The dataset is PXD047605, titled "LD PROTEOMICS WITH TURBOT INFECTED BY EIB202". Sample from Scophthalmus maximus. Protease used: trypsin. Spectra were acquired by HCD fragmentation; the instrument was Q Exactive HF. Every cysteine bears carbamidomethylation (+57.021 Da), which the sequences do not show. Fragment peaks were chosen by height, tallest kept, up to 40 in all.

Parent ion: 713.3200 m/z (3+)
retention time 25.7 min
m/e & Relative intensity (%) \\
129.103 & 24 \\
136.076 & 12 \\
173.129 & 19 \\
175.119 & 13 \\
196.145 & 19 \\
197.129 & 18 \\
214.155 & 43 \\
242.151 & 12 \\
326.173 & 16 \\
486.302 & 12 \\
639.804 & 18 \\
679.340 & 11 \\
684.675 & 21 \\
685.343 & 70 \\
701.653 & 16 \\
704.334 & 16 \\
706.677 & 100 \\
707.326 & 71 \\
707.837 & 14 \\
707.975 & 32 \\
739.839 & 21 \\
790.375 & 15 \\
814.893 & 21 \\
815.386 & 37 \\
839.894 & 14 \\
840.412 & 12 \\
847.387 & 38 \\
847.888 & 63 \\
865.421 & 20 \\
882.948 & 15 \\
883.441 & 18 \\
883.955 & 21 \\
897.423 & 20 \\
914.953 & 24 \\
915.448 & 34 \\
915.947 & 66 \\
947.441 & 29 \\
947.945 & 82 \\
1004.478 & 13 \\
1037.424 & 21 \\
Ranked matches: {"QSDESLAEIKEQEEEMSR": "90%"}
Mods: none
Molecular formula: C85H140N24O38S
Monoisotopic mass: 2136.9481 Da
Precursor mass error: -4.6 ppm
Share of listed intensity explained: 15%
Cleavages seen: 6 of 17
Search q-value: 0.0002
Residues the ladder does not order: Q1-E4, S5-L6, I9-K10, E11-S17
Fragment assignments: 175.119 -> y1, 1037.424 -> y8, 639.804 -> y10(2+), 704.334 -> y11(2+), 739.839 -> y12(2+), 839.894 -> y14(2+), 707.326 -> parent-H2O(3+)